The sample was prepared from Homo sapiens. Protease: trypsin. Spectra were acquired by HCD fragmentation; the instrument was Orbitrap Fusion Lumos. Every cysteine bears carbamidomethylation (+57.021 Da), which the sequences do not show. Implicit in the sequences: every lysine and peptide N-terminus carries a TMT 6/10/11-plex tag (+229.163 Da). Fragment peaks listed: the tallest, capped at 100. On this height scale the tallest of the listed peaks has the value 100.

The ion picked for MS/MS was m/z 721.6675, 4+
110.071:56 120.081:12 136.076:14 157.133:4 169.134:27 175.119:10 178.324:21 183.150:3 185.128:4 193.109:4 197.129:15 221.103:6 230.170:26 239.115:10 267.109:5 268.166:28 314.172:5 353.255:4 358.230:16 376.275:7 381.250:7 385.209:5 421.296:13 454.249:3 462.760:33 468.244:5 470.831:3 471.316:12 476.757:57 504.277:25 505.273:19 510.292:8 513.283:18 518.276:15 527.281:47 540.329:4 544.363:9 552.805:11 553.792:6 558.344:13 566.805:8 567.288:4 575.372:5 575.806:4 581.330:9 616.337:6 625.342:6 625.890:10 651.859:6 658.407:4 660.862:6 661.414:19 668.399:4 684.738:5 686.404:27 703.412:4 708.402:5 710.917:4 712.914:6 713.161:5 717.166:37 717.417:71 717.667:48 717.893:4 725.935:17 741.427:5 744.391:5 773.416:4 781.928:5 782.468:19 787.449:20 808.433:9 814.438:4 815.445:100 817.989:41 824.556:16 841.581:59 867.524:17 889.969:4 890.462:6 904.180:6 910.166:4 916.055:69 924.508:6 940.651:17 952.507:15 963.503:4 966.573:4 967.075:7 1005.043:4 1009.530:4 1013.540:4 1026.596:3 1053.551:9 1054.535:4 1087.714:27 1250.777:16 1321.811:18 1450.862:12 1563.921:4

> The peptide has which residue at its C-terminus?
Arginine, written R.

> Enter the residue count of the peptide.
Number of residues: 21.

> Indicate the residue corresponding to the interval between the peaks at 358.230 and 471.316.
Here the gap is 113.086, a match for leucine or isoleucine (L/I) with its residue mass of 113.084.

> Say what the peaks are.
y1+ +R 175.119 | y5+ 841.581 | y5++ 421.296 | y6+ +V 940.651 | y6++ 470.831 | y7+ +F 1087.714 | y7++ 544.363 | y8+ +Y 1250.777 | y8++ 625.890 | y9+ +A 1321.811 | y9++ 661.414 | y10+ +E 1450.862 | y10++ 725.935 | y11++ +L 782.468 | y12++ +A 817.989 | y13++ +V 867.524 | y14++ +P 916.055 | y15++ +T 966.573 | b1+ +Q 358.230 | b2+ +I 471.316 | b3+ +S 558.344 | b4+ +Q 686.404 | b5+ +E 815.445 | b6+ +H 952.507 | b6++ 476.757 | b7+ +T 1053.551 | b7++ 527.281 | b8++ +P 575.806 | b9++ +V 625.342 | b10++ +A 660.862 | b12++ +LE 781.928 | y5-NH3+ 824.556 | y16-NH3++ 1026.596 | b3-H2O+ 540.329 | b4-H2O+ 668.399 | b6-NH3++ 468.244 | b7-H2O++ 518.276 | b8-H2O++ 566.805 | b8-NH3++ 567.288 | b9-H2O++ 616.337 | b10-H2O++ 651.859 | b11-H2O++ 708.402 | b12-NH3++ 773.416 | b13-H2O++ 808.433 | b14-H2O++ 889.969 | b14-NH3++ 890.462 | b15-H2O++ 963.503 | b16-NH3++ 1013.540 | a4+ 658.407 | a5+ 787.449 | a6+ 924.508 | parent-H2O++++ 717.166 | parent-NH3++++ 717.417 | int(AL-CO) 157.133 | int(PV-CO) 169.134 | int(AL) 185.128 | int(PV) 197.129 | int(HT-H2O) 221.103 | int(HT) 239.115 | int(EH) 267.109 | int(PVA) 268.166 | int(ALE) 314.172 | int(PVAL) 381.250 | int(ALEA) 385.209 | int(PVALE) 510.292 | int(PVALEA) 581.330 | immonium H 110.071 | immonium F 120.081 | immonium Y 136.076 | tag ion 230.170 | parent-NH3++++ 13C 717.667 | y15++ 13C 967.075

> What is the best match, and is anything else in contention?
QISQEHTPVALEAYFVPLVKR
Confidence: firm
Next best: none in contention

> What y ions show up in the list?
y1, y5, y6, y7, y8, y9, y10, y11, y12, y13, y14 and y15.

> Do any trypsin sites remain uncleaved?
After K20; 1 in total.

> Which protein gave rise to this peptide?
Serine/threonine-protein phosphatase 2A 65 kDa regulatory subunit A beta isoform (PPP2R1B, P30154), residues 126 to 146.